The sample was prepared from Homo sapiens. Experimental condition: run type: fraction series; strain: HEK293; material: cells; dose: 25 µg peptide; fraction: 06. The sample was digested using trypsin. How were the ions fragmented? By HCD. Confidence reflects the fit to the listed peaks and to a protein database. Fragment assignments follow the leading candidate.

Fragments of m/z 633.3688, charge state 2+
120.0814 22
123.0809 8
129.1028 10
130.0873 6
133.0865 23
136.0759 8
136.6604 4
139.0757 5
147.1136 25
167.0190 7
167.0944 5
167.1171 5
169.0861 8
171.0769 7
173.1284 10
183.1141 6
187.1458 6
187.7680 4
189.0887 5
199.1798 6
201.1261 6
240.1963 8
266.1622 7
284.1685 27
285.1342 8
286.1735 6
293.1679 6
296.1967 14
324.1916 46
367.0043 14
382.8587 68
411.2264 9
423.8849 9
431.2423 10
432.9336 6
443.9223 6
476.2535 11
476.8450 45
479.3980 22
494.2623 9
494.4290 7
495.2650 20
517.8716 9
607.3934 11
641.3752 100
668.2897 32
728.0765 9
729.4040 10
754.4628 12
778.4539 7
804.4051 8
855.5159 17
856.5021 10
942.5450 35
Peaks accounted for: F immonium (120.0814), y1-H2O+ (129.1028), y1-NH3+ (130.0873), y1+ (147.1136), ST-H2O internal (171.0769), IS-CO internal (173.1284), a2+ (183.1141), ST internal (189.0887), IS internal (201.1261), y2-H2O+ (266.1622), y2+ (284.1685), FH internal (285.1342), a3+ (296.1967), b3+ (324.1916), b4+ (411.2264), y3+ (431.2423), b5-H2O+ (494.2623), y5+ (641.3752), y6+ (754.4628), y7+ (855.5159), y8+ (942.5450)
What it could be:
1. [Gln->pyro-Glu]-QVISTLPIFHK (near certain)
PTMs: cyclisation to pyroglutamate on the N-terminus; Chemical formula: C61H96N14O15; Explained intensity: 49%; Bond coverage: 7 of 10; Source protein: Type II inositol 1,4,5-trisphosphate 5-phosphatase (INPP5B, P32019); Protein's organism: Homo sapiens; Neutral mass: 1264.723 Da